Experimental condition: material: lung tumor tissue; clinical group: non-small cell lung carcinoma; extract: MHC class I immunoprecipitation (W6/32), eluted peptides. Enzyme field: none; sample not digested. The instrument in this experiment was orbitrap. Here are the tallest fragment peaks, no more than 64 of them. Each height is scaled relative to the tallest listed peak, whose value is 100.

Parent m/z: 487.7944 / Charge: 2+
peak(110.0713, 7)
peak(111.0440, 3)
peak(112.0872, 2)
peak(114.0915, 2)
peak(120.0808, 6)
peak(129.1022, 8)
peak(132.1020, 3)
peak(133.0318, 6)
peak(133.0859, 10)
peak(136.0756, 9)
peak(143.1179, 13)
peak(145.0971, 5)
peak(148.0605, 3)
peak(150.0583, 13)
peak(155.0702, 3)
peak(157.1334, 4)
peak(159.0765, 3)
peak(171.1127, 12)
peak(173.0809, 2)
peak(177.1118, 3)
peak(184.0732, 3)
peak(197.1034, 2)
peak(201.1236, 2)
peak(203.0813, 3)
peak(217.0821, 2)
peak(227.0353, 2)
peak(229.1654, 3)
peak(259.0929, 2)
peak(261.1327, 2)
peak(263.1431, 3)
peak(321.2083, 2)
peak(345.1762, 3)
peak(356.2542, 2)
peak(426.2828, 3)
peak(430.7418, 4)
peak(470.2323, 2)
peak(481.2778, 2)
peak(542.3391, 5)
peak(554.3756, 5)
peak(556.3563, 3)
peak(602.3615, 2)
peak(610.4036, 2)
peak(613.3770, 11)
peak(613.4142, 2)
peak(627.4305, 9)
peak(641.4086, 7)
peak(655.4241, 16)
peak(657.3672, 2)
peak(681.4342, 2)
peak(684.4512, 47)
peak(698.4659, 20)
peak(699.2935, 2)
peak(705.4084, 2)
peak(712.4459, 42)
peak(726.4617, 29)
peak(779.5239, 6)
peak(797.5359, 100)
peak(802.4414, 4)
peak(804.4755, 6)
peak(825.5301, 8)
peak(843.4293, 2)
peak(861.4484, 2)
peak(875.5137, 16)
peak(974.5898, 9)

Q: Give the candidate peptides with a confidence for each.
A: VAVRKSAIM
Conf.: 99%
Not ruled out: n/a

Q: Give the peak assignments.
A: 112.0872 is imm(R-17), 143.1179 is a2, 150.0583 is y1, 171.1127 is b2, 263.1431 is y2, 321.2083 is b6^2, 426.2828 is b4, 554.3756 is b5, 613.4142 is a6, 641.4086 is b6, 684.4512 is a7, 705.4084 is y6, 712.4459 is b7, 797.5359 is a8, 804.4755 is y7, 825.5301 is b8, 875.5137 is y8

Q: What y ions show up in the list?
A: y1, y2, y6, y7 and y8.

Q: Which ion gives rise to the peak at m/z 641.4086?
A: The ion at m/z 641.4086 is b6, corresponding to the first 6 residues (VAVRKS), charge 1+.

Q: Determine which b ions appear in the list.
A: b2, b4, b5, b6, b7 and b8.

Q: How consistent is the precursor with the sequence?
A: m/z calculated: 487.7944. Resulting error: 0.0 ppm.